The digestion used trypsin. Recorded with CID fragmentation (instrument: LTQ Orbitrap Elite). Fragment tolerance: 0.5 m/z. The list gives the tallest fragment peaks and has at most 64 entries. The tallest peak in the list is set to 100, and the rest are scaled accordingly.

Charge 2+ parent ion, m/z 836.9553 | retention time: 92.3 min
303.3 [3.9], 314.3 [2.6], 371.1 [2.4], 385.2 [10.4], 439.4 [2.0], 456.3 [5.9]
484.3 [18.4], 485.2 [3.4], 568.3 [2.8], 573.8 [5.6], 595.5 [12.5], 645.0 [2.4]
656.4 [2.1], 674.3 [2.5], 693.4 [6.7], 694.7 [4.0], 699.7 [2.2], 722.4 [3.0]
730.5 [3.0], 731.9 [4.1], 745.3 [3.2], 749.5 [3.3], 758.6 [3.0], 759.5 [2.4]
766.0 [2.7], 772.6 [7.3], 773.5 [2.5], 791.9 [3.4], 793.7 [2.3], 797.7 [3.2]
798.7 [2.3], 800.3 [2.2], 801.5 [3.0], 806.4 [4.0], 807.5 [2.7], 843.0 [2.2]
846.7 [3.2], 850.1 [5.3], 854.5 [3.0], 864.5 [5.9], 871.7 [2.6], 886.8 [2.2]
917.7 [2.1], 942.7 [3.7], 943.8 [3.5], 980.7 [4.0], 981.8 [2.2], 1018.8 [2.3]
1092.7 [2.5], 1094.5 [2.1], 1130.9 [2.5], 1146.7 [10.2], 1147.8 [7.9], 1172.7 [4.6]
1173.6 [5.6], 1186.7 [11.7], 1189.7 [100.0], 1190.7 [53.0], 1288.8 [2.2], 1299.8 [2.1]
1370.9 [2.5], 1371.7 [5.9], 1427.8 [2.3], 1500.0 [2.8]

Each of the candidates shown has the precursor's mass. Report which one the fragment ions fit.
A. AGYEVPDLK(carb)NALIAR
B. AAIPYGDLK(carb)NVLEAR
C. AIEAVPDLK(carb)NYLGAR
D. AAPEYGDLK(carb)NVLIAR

Candidate C: AIEAVPDLK(carb)NYLGAR.

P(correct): 0.90
Interpreted peaks: 303.3 (y3) | 693.4 (y6) | 864.5 (y7) | 1092.7 (y9) | 1189.7 (y10) | 595.5 (y10(2+)) | 1288.8 (y11) | 645.0 (y11(2+)) | 801.5 (y14(2+)) | 314.3 (b3) | 385.2 (b4) | 484.3 (b5) | 980.7 (b9) | 1370.9 (b12) | 1427.8 (b13) | 456.3 (a5) | 485.2 (b5+i) | 981.8 (b9+i) | 1190.7 (y10+i)